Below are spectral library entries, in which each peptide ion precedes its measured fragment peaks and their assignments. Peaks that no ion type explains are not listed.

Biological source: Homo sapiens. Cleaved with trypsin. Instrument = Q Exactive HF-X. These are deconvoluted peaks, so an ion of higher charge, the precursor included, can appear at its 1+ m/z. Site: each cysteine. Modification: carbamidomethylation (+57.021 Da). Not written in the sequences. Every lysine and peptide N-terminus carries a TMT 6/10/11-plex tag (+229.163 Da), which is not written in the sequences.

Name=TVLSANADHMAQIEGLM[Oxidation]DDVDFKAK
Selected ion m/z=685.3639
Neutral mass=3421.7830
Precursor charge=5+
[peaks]
- mz[101.07]=0.065 = imm(Q)
- mz[102.06]=0.112 = imm(E)
- mz[110.07]=0.520 = imm(H)
- mz[120.08]=0.192 = imm(F)
- mz[230.17]=0.429 = whole tag
- mz[263.07]=0.091 = internal M[Oxidation]D
- mz[331.22]=0.061 = b1
- mz[376.28]=0.207 = y1
- mz[378.10]=0.068 = internal M[Oxidation]DD
- mz[430.29]=0.105 = b2
- mz[447.31]=0.170 = y2
- mz[543.37]=0.103 = b3
- mz[630.41]=0.076 = b4
- mz[689.39]=0.040 = y8-H2O++
- mz[701.44]=0.048 = b5
- mz[804.57]=0.143 = y3
- mz[815.49]=0.058 = b6
- mz[886.52]=0.068 = b7
- mz[951.64]=0.669 = y4
- mz[1001.55]=0.343 = b8
- mz[1066.67]=0.600 = y5
- mz[1110.61]=0.242 = a9
- mz[1120.59]=0.054 = b9-H2O
- mz[1138.61]=0.830 = b9
- mz[1165.74]=0.513 = y6
- mz[1241.65]=0.082 = a10
- mz[1251.64]=0.041 = b10-H2O
- mz[1269.65]=0.430 = b10
- mz[1280.77]=0.366 = y7
- mz[1322.67]=0.053 = b11-H2O
- mz[1340.69]=0.730 = b11
- mz[1395.79]=0.664 = y8
- mz[1440.75]=0.178 = a12
- mz[1450.72]=0.079 = b12-H2O
- mz[1468.75]=1.000 = b12
- mz[1478.83]=0.417 = y9-CH4SO
- mz[1542.83]=0.205 = y9
- mz[1553.84]=0.057 = a13
- mz[1581.83]=0.178 = b13
- mz[1591.92]=0.052 = y10-CH4SO
- mz[1648.94]=0.127 = y11-CH4SO
- mz[1710.88]=0.079 = b14
- mz[1712.92]=0.054 = y11
- mz[1750.88]=0.054 = b15-NH3
- mz[1767.90]=0.260 = b15
Match probability: 0.99

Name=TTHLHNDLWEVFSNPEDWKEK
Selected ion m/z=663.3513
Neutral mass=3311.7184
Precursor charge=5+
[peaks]
- mz[102.06]=0.082 = imm(E)
- mz[110.07]=0.224 = imm(H)
- mz[120.08]=0.692 = imm(F)
- mz[159.09]=0.187 = imm(W)
- mz[199.11]=0.058 = internal PE-CO
- mz[227.10]=0.051 = internal PE
- mz[230.17]=0.457 = whole tag
- mz[342.13]=0.052 = internal PED
- mz[367.14]=0.049 = internal HND
- mz[376.28]=0.213 = y1
- mz[505.32]=0.093 = y2
- mz[569.33]=0.144 = b3
- mz[682.41]=0.144 = b4
- mz[791.48]=0.095 = a5
- mz[819.47]=0.129 = b5
- mz[862.58]=0.132 = y3
- mz[933.51]=0.123 = b6
- mz[1048.54]=1.000 = b7
- mz[1048.66]=0.473 = y4
- mz[1133.63]=0.207 = a8
- mz[1161.62]=0.647 = b8
- mz[1163.69]=0.310 = y5
- mz[1274.71]=0.112 = y6-H2O
- mz[1292.73]=0.194 = y6
- mz[1319.71]=0.216 = a9
- mz[1347.70]=0.346 = b9
- mz[1371.77]=0.075 = y7-H2O
- mz[1389.78]=0.949 = y7
- mz[1448.75]=0.063 = a10
- mz[1459.72]=0.036 = b10-NH3
- mz[1476.75]=0.834 = b10
- mz[1503.83]=0.069 = y8
- mz[1575.82]=0.157 = b11
- mz[1590.86]=0.140 = y9
- mz[1737.93]=0.062 = y10
Match probability: 0.99

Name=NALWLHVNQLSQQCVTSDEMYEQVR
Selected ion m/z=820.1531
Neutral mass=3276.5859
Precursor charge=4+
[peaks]
- mz[101.07]=0.271 = imm(Q)
- mz[110.07]=0.564 = imm(H)
- mz[133.04]=0.246 = imm(C(cam))
- mz[136.08]=0.204 = imm(Y)
- mz[158.09]=0.091 = y1-NH3
- mz[159.09]=0.078 = imm(W)
- mz[175.12]=0.463 = y1
- mz[198.09]=0.089 = internal SQ-H2O
- mz[201.12]=0.077 = internal LS
- mz[203.07]=0.057 = internal SD
- mz[216.10]=0.127 = internal SQ
- mz[230.17]=0.412 = whole tag
- mz[243.11]=0.104 = internal NQ
- mz[245.08]=0.089 = internal DE
- mz[257.13]=0.057 = internal QQ
- mz[257.16]=0.055 = y2-NH3
- mz[274.19]=0.111 = y2
- mz[293.11]=0.065 = internal YE
- mz[332.11]=0.077 = internal SDE
- mz[344.21]=0.058 = b1
- mz[402.25]=0.194 = y3
- mz[415.25]=0.136 = b2
- mz[528.34]=0.272 = b3
- mz[531.29]=0.158 = y4
- mz[694.35]=0.295 = y5
- mz[714.42]=0.357 = b4
- mz[825.39]=0.215 = y6
- mz[827.50]=0.490 = b5
- mz[936.56]=0.110 = a6
- mz[954.44]=0.233 = y7
- mz[964.56]=0.689 = b6
- mz[1063.63]=0.341 = b7
- mz[1069.46]=0.159 = y8
- mz[1156.50]=0.247 = y9
- mz[1177.67]=0.501 = b8
- mz[1257.54]=0.392 = y10
- mz[1277.73]=0.175 = a9
- mz[1288.70]=0.079 = b9-NH3
- mz[1305.73]=1.000 = b9
- mz[1356.61]=0.074 = y11
- mz[1390.82]=0.117 = a10
- mz[1418.81]=0.452 = b10
- mz[1487.84]=0.413 = b11-H2O
- mz[1505.85]=0.240 = b11
- mz[1615.89]=0.177 = b12-H2O
- mz[1633.91]=0.137 = b12
- mz[1761.97]=0.136 = b13
- mz[1921.99]=0.055 = b14
Match probability: 0.99